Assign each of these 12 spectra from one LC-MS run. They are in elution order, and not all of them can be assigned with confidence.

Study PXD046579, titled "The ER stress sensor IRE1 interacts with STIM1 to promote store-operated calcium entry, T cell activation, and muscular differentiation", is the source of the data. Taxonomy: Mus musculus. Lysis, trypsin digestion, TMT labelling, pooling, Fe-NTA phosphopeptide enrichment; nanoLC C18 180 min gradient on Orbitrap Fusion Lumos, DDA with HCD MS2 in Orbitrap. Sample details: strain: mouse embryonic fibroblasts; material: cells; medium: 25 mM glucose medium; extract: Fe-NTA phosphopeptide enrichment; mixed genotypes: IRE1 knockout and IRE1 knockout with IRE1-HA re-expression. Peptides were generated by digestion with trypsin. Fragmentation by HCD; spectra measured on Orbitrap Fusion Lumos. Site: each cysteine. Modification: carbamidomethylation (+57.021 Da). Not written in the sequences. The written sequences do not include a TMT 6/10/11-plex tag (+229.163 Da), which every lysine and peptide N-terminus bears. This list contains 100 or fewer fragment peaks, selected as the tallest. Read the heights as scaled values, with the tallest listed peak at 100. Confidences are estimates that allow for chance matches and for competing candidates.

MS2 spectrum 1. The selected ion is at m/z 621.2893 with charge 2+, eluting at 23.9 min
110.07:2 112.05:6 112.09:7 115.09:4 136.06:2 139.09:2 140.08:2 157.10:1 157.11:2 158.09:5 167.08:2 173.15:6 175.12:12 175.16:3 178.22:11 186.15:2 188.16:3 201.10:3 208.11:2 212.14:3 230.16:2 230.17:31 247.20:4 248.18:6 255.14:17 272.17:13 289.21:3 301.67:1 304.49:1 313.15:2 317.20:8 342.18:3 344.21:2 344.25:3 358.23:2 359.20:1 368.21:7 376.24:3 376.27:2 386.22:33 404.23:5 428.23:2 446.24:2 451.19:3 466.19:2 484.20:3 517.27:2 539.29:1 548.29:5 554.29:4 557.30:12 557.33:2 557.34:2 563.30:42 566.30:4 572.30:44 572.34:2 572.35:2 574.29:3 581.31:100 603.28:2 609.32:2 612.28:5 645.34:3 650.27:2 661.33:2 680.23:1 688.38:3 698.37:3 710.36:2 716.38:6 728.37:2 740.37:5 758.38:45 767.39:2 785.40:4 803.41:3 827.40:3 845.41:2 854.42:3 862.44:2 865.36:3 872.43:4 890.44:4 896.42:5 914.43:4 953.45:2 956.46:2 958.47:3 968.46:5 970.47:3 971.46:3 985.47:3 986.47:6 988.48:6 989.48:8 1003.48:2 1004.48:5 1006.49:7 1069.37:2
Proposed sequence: SS[Phospho]PSGASSPR
Estimated confidence: 98%
Backbone bonds with an ion: 9 of 9
Residues the ladder does not order: none
Labelled peaks: R-NH3 immonium at 112.09, y1-H2O at 157.11, y1-NH3 at 158.09, y1 at 175.12, intact tag at 230.17, y2-NH3 at 255.14, y2 at 272.17, a1 at 289.21, int PSGA at 313.15, b1 at 317.20, y3-NH3 at 342.18, y3 at 359.20, b2-H3PO4 at 386.22, y4-H2O at 428.23, y4 at 446.24, b2-H2O at 466.19, b2 at 484.20, y5 at 517.27, parent-H3PO4++ at 572.30, y6 at 574.29, parent-H2O++ at 612.28, b4-H2O at 650.27, y7 at 661.33, b6-H3PO4 at 698.37, y8-H2O at 740.37, y8 at 758.38, b7-H3PO4 at 785.40, y9-H3PO4 at 827.40, b7-H2O at 865.36, b8-H3PO4 at 872.43

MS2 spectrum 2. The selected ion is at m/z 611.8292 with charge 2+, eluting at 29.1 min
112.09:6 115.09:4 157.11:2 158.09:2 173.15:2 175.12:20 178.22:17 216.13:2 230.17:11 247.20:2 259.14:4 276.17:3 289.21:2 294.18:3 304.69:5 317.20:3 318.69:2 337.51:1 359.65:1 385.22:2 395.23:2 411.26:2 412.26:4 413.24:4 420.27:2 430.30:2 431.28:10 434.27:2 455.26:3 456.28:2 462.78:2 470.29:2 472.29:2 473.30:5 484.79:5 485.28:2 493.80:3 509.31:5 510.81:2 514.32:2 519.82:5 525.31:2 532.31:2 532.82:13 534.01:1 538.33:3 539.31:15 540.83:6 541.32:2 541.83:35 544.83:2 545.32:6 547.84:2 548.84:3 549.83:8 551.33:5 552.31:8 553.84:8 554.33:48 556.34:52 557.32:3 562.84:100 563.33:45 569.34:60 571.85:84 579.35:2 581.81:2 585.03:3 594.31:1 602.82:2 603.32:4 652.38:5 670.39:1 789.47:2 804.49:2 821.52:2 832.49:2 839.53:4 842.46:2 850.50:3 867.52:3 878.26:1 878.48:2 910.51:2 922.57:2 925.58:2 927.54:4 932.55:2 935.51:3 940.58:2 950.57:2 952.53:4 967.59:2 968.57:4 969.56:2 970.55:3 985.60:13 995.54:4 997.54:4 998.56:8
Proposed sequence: SRT[Phospho]PPVTR
Estimated confidence: 99%
Backbone bonds with an ion: 6 of 7
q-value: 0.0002
Residues the ladder does not order: P5-V6
Labelled peaks: R-NH3 immonium at 112.09, y1-H2O at 157.11, y1-NH3 at 158.09, y1 at 175.12, intact tag at 230.17, y2-NH3 at 259.14, y2 at 276.17, a1 at 289.21, int PPV at 294.18, b1 at 317.20, int PPVT at 395.23, y4-NH3 at 455.26, b2-NH3 at 456.28, y4 at 472.29, b2 at 473.30, y5-H2O at 551.33, y5-NH3 at 552.31, b3-H3PO4 at 556.34, parent-H3PO4++ at 562.84, y5 at 569.34, parent-H2O++ at 602.82, parent-NH3++ at 603.32, y6-H3PO4 at 652.38, b7-H3PO4 at 950.57

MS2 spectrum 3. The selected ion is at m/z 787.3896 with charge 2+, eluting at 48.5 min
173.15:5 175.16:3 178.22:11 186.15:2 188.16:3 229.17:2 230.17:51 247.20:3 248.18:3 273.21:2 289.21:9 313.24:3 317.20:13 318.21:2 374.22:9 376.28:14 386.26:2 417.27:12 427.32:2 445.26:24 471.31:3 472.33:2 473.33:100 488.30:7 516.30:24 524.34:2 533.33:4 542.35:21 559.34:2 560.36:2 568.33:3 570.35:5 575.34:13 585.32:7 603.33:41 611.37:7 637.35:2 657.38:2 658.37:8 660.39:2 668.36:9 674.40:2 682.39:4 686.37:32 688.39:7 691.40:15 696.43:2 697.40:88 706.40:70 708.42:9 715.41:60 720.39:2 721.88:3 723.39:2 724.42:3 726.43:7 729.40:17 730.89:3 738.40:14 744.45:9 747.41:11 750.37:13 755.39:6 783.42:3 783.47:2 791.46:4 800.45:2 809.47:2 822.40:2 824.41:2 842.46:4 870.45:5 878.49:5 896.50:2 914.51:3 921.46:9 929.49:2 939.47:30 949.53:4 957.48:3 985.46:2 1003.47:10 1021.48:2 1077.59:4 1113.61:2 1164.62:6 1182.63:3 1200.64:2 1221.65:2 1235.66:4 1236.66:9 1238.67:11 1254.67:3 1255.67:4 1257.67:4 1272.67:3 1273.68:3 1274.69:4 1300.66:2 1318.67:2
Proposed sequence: SGAASM[Oxidation]PS[Phospho]SPK
Estimated confidence: 50%
Alternative assignments: SGAASM[Oxidation]PSS[Phospho]PK - 45%
Labelled peaks (top candidate): intact tag at 230.17, a1 at 289.21, b1 at 317.20, b2 at 374.22, y1 at 376.28, a3 at 417.27, b3 at 445.26, y2 at 473.33, a4 at 488.30, b4 at 516.30, y3-H2O at 542.35, y3 at 560.36, a5 at 575.34, b5-H2O at 585.32, b5 at 603.33, b6-CH4SO at 686.37, y5-H3PO4 at 726.43, parent-H3PO4++ at 738.40, b6 at 750.37, parent-CH4SO++ at 755.39, b7-CH4SO at 783.42, y5 at 824.41, b9-H3PO4 at 1003.47

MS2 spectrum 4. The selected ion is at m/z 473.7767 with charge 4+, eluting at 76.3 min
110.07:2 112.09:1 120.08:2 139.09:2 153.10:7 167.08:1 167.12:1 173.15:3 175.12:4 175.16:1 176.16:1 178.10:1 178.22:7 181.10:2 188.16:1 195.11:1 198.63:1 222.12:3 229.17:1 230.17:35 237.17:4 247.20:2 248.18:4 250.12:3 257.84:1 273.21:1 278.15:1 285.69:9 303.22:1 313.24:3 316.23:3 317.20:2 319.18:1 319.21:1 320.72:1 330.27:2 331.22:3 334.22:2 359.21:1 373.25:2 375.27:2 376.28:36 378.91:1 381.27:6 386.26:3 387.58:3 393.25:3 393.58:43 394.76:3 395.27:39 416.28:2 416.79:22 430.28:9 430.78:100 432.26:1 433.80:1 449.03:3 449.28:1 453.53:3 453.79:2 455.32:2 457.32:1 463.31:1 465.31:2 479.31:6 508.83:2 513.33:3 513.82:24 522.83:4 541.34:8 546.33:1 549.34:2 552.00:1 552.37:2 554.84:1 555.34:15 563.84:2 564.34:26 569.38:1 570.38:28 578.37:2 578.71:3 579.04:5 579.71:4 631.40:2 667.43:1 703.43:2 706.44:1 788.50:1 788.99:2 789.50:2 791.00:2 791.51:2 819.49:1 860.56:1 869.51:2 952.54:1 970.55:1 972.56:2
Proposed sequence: TTKAPS[Phospho]TPPPK
Estimated confidence: 60%
Alternative assignments: TTKAPST[Phospho]PPPK - 35%
Labelled peaks (top candidate): int PP-CO at 167.12, int PP at 195.11, intact tag at 230.17, y2++ at 237.17, y3++ at 285.69, a1 at 303.22, b1 at 331.22, y4++ at 334.22, y1 at 376.28, b3-H2O++ at 386.26, b3++ at 395.27, b4++ at 430.78, b2 at 432.26, parent-H3PO4++++ at 449.28, y2-H2O at 455.32, b5++ at 479.31, b6-H3PO4++ at 513.82, y3-H2O at 552.37, b7-H3PO4++ at 564.34, y3 at 570.38, y4 at 667.43, b4 at 860.56

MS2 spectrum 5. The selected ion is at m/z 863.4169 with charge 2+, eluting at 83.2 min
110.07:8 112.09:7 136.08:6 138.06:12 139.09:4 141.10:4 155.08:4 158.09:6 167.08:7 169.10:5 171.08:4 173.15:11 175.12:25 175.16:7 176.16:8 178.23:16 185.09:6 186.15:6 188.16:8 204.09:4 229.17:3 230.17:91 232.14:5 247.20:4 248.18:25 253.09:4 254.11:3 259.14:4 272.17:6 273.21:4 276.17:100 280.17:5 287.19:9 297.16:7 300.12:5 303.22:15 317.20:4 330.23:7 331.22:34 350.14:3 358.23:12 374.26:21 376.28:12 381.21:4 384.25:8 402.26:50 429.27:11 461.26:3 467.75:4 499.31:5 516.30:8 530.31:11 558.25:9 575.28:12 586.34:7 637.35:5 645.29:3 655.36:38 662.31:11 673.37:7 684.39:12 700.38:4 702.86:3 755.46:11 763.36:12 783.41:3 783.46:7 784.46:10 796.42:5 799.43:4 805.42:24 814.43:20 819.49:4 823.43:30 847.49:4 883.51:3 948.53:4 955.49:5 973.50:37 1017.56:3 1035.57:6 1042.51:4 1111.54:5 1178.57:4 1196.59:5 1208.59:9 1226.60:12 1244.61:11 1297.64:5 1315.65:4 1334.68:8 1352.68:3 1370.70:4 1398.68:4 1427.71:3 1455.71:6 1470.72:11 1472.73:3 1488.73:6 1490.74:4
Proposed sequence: TAPSS[Phospho]PLTSPSDTR
Estimated confidence: 99%
Backbone bonds with an ion: 10 of 13
Residues the ladder does not order: P6-L7, P10-D12
Labelled peaks: R-NH3 immonium at 112.09, int AP-CO at 141.10, y1-NH3 at 158.09, int PS-H2O at 167.08, int AP at 169.10, y1 at 175.12, int PS at 185.09, intact tag at 230.17, y2-NH3 at 259.14, y2 at 276.17, int PSD at 300.12, a1 at 303.22, b1 at 331.22, a2 at 374.26, b2-H2O at 384.25, b2 at 402.26, b3 at 499.31, y5-NH3 at 558.25, y5 at 575.28, b4 at 586.34, y6-NH3 at 645.29, b5-H3PO4 at 655.36, y6 at 662.31, y7 at 763.36, parent-H3PO4++ at 814.43, y9-H2O at 955.49, y9 at 973.50, y10-H3PO4 at 1042.51, y12-H3PO4 at 1226.60, y13-H3PO4 at 1297.64, b12-H3PO4 at 1352.68

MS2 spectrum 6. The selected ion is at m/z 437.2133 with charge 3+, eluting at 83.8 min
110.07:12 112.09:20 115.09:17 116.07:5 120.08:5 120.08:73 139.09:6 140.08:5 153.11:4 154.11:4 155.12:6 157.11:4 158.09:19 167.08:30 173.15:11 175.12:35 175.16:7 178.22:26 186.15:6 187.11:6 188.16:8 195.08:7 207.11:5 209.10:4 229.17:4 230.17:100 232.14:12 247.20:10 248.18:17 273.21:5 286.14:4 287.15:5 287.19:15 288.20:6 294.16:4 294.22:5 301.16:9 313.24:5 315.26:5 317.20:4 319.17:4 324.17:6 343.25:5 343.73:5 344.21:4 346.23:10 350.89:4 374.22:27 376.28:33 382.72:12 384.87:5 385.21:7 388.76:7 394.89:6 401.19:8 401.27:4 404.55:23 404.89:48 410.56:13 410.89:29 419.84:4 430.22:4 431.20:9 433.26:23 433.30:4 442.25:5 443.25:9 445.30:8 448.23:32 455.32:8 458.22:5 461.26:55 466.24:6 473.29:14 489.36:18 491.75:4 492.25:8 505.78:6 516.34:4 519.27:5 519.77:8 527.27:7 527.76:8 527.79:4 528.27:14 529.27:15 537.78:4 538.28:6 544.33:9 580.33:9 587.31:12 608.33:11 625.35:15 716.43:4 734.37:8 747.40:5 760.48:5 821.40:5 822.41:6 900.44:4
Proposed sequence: GSSFRFS[Phospho]GR
Estimated confidence: 99%
Backbone bonds with an ion: 7 of 8
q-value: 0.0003
Residues the ladder does not order: F6-S7
Labelled peaks: R-NH3 immonium at 112.09, F immonium at 120.08, y1-H2O at 157.11, y1-NH3 at 158.09, y1 at 175.12, intact tag at 230.17, y2 at 232.14, b1 at 287.19, y3-H3PO4 at 301.16, a2 at 346.23, b2 at 374.22, b5++ at 382.72, parent-H3PO4+++ at 404.55, a3 at 433.26, b3-H2O at 443.25, y4-H3PO4 at 448.23, b3 at 461.26, b8-H3PO4++ at 519.27, int SFRF at 538.28, a4 at 580.33, b4 at 608.33, b5-NH3 at 747.40

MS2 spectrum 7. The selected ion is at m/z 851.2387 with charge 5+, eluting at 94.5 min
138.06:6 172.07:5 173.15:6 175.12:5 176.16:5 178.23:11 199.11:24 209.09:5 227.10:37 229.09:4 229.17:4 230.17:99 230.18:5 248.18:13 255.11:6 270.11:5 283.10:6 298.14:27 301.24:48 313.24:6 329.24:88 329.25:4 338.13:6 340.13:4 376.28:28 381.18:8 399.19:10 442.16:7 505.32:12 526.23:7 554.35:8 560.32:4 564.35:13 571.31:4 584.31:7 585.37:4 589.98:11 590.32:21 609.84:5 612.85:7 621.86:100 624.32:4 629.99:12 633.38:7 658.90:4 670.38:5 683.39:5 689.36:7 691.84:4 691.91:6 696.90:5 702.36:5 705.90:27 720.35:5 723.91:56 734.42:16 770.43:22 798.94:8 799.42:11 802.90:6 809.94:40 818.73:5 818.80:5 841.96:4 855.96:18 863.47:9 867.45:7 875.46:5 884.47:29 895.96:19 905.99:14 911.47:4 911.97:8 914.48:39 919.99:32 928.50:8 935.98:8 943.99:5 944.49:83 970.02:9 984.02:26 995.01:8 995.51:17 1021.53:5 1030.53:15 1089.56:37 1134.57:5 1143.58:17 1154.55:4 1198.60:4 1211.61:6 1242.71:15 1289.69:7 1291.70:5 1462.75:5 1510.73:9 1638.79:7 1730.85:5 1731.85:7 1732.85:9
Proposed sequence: VPQESKDPAEGNGAQPEATPGDGDKPEETQEK
Estimated confidence: 99%
Backbone bonds with an ion: 26 of 31
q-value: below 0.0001
Residues the ladder does not order: P2-Q3, E10-G11, P16-E17, G23-D24, P26-E27
Labelled peaks: int GN at 172.07, int TP at 199.11, int PE-H2O at 209.09, int PE at 227.10, int GNG at 229.09, intact tag at 230.17, int PGD at 270.11, int PAE at 298.14, a1 at 301.24, b1 at 329.24, y1 at 376.28, int PEAT at 399.19, int PGDGD at 442.16, y2 at 505.32, int PAEGNG at 526.23, b3 at 554.35, int SKD at 560.32, b6++ at 564.35, b7-H2O++ at 612.85, b7++ at 621.86, y13+++ at 629.99, y3 at 633.38, b8++ at 670.38, b4 at 683.39, int ESKD at 689.36, b9-H2O++ at 696.90, b9++ at 705.90, y8++ at 723.91, y4 at 734.42, b5 at 770.43, b11++ at 798.94, int PGDGDK at 799.42, y10++ at 809.94, b12++ at 855.96, y5 at 863.47, y11++ at 867.45, b13-H2O++ at 875.46, b13++ at 884.47, y12++ at 895.96, b14-NH3++ at 911.47, b14-NH3++ M+1 at 911.97, int PQESKD at 914.48, b14++ at 919.99, y13-NH3++ at 935.98, y13++ at 944.49, b15++ at 984.02, y14++ at 995.01, y14++ M+1 at 995.51, y15-H2O++ at 1021.53, y15++ at 1030.53, y7 at 1089.56, y17-H2O++ at 1134.57, y17++ at 1143.58, y18-H2O++ at 1198.60, b7 at 1242.71

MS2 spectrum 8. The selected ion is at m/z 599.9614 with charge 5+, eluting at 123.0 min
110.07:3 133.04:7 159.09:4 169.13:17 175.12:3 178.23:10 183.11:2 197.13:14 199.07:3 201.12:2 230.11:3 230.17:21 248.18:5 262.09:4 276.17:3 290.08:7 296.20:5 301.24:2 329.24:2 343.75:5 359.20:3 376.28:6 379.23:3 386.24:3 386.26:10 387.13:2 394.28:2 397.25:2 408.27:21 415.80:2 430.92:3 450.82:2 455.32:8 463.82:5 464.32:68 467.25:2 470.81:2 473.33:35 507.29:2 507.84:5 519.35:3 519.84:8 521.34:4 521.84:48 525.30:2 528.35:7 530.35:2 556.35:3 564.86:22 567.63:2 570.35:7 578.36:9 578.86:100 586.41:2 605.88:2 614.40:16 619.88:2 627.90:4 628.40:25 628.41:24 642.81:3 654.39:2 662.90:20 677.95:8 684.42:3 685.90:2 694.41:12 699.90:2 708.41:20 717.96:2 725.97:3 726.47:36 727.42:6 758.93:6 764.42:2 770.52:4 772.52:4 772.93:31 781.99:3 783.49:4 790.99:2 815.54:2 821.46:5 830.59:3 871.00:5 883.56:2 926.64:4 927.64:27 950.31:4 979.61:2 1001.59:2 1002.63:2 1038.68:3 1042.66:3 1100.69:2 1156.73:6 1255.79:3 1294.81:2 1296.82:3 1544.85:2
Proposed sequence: VKELNNVCEPVVTQPKPK
Estimated confidence: 99%
Backbone bonds with an ion: 15 of 17
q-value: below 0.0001
Residues the ladder does not order: L4-N5, V12-T13
Labelled peaks: C(cam) immonium at 133.04, int PV-CO at 169.13, int VT-H2O at 183.11, int PV at 197.13, int VT at 201.12, int TQ at 230.11, intact tag at 230.17, int CE-CO at 262.09, int CE at 290.08, int PVV at 296.20, a1 at 301.24, b1 at 329.24, b2++ at 343.75, y1 at 376.28, int CEP at 387.13, int PVVT at 397.25, b3++ at 408.27, y3++ at 415.80, y2-H2O at 455.32, y4++ at 464.32, y2 at 473.33, y5-NH3++ at 519.84, b5++ at 521.84, int PVVTQ at 525.30, y5++ at 528.35, b6-NH3++ at 570.35, b6++ at 578.86, b7-NH3++ at 619.88, b7++ at 628.40, y7++ at 628.41, y8++ at 677.95, int TQPK at 684.42, b8-NH3++ at 699.90, b8++ at 708.41, y9-NH3++ at 717.96, y9++ at 726.47, b9-NH3++ at 764.42, b9++ at 772.93, y10-H2O++ at 781.99, y10++ at 790.99, b3 at 815.54, b10++ at 821.46, y3 at 830.59, b11++ at 871.00, y4 at 927.64, y5-NH3 at 1038.68, b5 at 1042.66, b7 at 1255.79, b9 at 1544.85

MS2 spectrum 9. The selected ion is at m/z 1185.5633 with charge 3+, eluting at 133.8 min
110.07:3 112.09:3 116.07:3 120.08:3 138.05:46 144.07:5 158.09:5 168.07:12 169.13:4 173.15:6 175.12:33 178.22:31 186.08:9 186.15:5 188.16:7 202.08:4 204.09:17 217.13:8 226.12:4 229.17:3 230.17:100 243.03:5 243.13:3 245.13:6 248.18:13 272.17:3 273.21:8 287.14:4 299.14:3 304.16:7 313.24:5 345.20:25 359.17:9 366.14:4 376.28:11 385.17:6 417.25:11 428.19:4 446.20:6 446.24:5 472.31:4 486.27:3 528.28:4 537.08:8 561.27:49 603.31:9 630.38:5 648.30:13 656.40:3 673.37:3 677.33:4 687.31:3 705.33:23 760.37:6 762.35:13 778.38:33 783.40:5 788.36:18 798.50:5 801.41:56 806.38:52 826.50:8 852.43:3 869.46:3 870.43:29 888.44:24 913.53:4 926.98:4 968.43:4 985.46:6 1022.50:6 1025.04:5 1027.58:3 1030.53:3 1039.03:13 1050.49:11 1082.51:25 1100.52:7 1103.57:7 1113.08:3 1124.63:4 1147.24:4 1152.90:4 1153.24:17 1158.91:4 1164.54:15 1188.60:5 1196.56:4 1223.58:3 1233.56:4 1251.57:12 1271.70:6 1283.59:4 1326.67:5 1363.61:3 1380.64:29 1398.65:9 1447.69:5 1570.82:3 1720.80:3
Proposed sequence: DTDSGTPFNSPVSANKPSNPDS[Phospho]PTGEIER
Estimated confidence: 95%
Backbone bonds with an ion: 16 of 28
Residues the ladder does not order: P7-F8, P11-V12, S13-K16, P17-S22, P23-T24, G25-E26
Labelled peaks: R-NH3 immonium at 112.09, F immonium at 120.08, y1-NH3 at 158.09, y1 at 175.12, int NS at 202.08, int PF-CO at 217.13, intact tag at 230.17, int EI at 243.13, int PF at 245.13, y2-NH3 at 287.14, int NSP at 299.14, y2 at 304.16, b1 at 345.20, int PFN at 359.17, int PTGE at 385.17, y3 at 417.25, int PFNS at 446.20, b2 at 446.24, int NK at 472.31, y4-H2O at 528.28, b3 at 561.27, y5 at 603.31, int SANK at 630.38, b4 at 648.30, int NKPS at 656.40, a5 at 677.33, b5-H2O at 687.31, b5 at 705.33, a6 at 778.38, y7-H2O at 783.40, b6-H2O at 788.36, y7 at 801.41, b6 at 806.38, int PVSANK at 826.50, y14-H3PO4++ at 869.46, y8-H3PO4 at 870.43, y9-H3PO4 at 985.46, a8 at 1022.50, b16++ at 1039.03, b8 at 1050.49, y10-H3PO4 at 1082.51, y19-H3PO4++ at 1103.57, parent-H3PO4+++ at 1152.90, b9 at 1164.54, y11-H3PO4 at 1196.56, a10 at 1223.58, b10-H2O at 1233.56, b10 at 1251.57, y12-H3PO4 at 1283.59, y13-H3PO4 at 1380.64, b12 at 1447.69

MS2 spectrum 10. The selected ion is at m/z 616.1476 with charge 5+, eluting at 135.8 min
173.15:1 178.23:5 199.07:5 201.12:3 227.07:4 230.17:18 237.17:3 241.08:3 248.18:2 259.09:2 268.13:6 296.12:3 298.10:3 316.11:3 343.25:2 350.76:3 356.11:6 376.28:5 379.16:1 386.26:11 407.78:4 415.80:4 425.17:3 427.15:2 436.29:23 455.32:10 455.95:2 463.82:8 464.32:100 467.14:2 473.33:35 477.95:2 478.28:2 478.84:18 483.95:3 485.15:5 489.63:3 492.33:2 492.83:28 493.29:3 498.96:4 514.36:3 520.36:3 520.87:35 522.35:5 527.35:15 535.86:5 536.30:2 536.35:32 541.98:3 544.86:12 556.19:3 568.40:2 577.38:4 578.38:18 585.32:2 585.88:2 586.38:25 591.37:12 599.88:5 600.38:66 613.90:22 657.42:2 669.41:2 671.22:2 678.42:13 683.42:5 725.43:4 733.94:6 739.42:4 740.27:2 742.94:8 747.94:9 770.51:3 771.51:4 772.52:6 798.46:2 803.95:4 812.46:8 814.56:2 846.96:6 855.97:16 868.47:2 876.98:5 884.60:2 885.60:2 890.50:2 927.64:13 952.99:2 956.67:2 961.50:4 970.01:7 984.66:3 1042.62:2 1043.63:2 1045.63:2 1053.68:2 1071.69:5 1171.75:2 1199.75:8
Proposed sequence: LKNGLSQPS[Phospho]EEEADIPKPK
Estimated confidence: 99%
Backbone bonds with an ion: 16 of 18
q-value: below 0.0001
Residues the ladder does not order: P8-E10
Labelled peaks: int LS at 201.12, intact tag at 230.17, y2++ at 237.17, int EE-H2O at 241.08, int EE at 259.09, int EAD-H2O at 298.10, int EAD at 316.11, b1 at 343.25, b2++ at 350.76, y1 at 376.28, b3++ at 407.78, y3++ at 415.80, b4++ at 436.29, y2-H2O at 455.32, y4++ at 464.32, y2 at 473.33, b5++ at 492.83, y5++ at 520.87, b6-H2O++ at 527.35, b6++ at 536.35, int IPK at 568.40, y6++ at 578.38, b7-H2O++ at 591.37, b7++ at 600.38, y7++ at 613.90, y8-H2O++ at 669.41, y8++ at 678.42, b9-H3PO4++ at 683.42, y9-H2O++ at 733.94, y9++ at 742.94, b10-H3PO4++ at 747.94, y10-H2O++ at 798.46, b11-H3PO4++ at 812.46, b3 at 814.56, b12-H3PO4++ at 876.98, y12-H3PO4++ at 890.50, y4 at 927.64, a5 at 956.67, b14-H3PO4++ at 970.01, b5 at 984.66, b6-H2O at 1053.68, b6 at 1071.69, a7 at 1171.75, b7 at 1199.75

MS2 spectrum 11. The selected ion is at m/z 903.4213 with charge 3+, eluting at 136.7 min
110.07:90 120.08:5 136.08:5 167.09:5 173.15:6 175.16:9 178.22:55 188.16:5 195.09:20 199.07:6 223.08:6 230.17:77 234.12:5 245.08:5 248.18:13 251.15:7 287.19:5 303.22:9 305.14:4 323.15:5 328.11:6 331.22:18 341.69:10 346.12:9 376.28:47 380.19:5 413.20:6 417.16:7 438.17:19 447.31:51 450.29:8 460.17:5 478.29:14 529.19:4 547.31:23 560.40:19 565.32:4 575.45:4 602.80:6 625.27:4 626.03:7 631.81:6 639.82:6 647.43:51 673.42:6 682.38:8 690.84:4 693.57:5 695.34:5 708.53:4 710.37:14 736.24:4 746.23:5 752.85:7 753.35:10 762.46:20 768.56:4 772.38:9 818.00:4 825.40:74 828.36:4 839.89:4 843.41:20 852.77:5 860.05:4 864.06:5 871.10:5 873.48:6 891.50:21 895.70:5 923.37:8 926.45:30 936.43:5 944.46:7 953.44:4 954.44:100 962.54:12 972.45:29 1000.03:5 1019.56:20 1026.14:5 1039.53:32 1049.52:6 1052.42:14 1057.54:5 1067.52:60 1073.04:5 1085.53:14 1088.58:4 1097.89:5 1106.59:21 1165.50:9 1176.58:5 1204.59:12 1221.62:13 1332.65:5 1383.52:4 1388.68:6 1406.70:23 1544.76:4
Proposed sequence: TFS[Phospho]YDEIHGQDSGAEDSIAK
Estimated confidence: 99%
Backbone bonds with an ion: 16 of 19
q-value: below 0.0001
Residues the ladder does not order: S3-D5, G9-Q10
Labelled peaks: H immonium at 110.07, F immonium at 120.08, Y immonium at 136.08, int HG-CO at 167.09, int HG at 195.09, intact tag at 230.17, int DE at 245.08, int IH at 251.15, a1 at 303.22, int HGQ at 323.15, b1 at 331.22, y1 at 376.28, int EIH at 380.19, int HGQD at 438.17, y2 at 447.31, a2 at 450.29, b2 at 478.29, b3-H3PO4 at 547.31, y3 at 560.40, b8-H3PO4++ at 602.80, y4 at 647.43, b10-H3PO4++ at 695.34, b4-H3PO4 at 710.37, b11-H3PO4++ at 752.85, b11-H3PO4++ M+1 at 753.35, y5 at 762.46, y13++ at 772.38, b5-H3PO4 at 825.40, y6-H2O at 873.48, y6 at 891.50, b5 at 923.37, b6-H3PO4 at 954.44, y7 at 962.54, y8 at 1019.56, b6 at 1052.42, b7-H3PO4 at 1067.52, y9-H2O at 1088.58, y9 at 1106.59, b7 at 1165.50, b8-H3PO4 at 1204.59, y10 at 1221.62, y11-NH3 at 1332.65, y12-H2O at 1388.68, y12 at 1406.70

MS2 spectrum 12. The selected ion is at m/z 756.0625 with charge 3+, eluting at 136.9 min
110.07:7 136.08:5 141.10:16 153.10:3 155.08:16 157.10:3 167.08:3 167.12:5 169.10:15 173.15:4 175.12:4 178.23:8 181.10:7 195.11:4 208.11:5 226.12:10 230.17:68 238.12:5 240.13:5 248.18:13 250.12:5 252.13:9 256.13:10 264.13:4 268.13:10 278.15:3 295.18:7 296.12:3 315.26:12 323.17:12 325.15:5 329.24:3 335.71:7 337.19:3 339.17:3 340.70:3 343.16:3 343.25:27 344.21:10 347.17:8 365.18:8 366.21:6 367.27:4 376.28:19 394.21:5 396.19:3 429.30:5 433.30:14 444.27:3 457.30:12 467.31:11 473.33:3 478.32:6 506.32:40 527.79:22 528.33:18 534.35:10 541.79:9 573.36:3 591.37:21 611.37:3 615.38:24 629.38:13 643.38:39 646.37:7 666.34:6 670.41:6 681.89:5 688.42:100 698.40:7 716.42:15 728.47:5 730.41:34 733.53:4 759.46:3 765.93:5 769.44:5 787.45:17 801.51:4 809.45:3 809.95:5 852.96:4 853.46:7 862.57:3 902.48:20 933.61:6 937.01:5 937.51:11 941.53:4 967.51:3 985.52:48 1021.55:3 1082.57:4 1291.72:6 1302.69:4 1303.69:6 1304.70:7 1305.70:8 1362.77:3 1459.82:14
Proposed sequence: NLATSADT[Phospho]PPSTIPGTGK
Estimated confidence: 98%
Backbone bonds with an ion: 13 of 17
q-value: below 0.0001
Residues the ladder does not order: T8-T12
Labelled peaks: intact tag at 230.17, int PGT-H2O at 238.12, int PGT at 256.13, y5-H2O++ at 335.71, b1 at 344.21, y1 at 376.28, a2 at 429.30, y2 at 433.30, b2 at 457.30, b3 at 528.33, y3 at 534.35, y4-H2O at 573.36, y4 at 591.37, b4-H2O at 611.37, b4 at 629.38, y5-H2O at 670.41, y5 at 688.42, b5-H2O at 698.40, b5 at 716.42, a6 at 759.46, b6-H2O at 769.44, b6 at 787.45, y6 at 801.51, b7 at 902.48, b8-H3PO4 at 985.52, b9-H3PO4 at 1082.57